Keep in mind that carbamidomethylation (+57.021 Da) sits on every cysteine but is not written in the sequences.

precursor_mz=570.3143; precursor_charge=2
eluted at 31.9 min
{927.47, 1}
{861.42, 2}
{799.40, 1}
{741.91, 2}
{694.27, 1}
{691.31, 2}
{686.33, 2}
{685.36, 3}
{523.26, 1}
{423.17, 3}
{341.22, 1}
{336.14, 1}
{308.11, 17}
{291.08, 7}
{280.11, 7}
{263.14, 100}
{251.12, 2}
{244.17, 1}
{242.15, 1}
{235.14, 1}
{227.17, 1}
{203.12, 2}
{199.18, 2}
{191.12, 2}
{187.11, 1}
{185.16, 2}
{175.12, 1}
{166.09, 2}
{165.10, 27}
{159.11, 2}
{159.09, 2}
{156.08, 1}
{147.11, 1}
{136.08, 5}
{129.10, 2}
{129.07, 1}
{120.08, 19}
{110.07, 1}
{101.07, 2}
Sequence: VLQLYGYGAR (probable)
Modified residues: none
Molecular formula: C53H82N14O14
Monoisotopic mass: 1138.6135 Da
Intensity explained: 7%
Cleavages seen: 5 of 9
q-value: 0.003
Neutral mass: 1138.614 Da
Fragment ions: 101.07 [imm(Q)] | 136.08 [imm(Y)] | 175.12 [y1] | 185.16 [a2] | 341.22 [b3] | 523.26 [y5] | 686.33 [y6] | 799.40 [y7] | 927.47 [y8]

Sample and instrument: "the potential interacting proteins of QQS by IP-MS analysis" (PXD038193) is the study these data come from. Organism: Arabidopsis thaliana. The study looks for proteins that interact with QQS in Arabidopsis anthers at flower stages 12-15. Anthers from plants overexpressing tagged QQS (35S:QQS-Flag or 35S:QQS-GFP) and from wild type were immunoprecipitated with anti-FLAG or anti-GFP and analysed by MS. Wild type serves as the background control for each tag. Conditions of this sample: material: anthers; time: flower stage 12-15; genotype: QQS overexpression (35S:QQS-Flag); extract: anti-FLAG immunoprecipitation. The proteins underwent trypsin digestion. The measurements used LTQ as the mass spectrometer and HCD for fragmentation.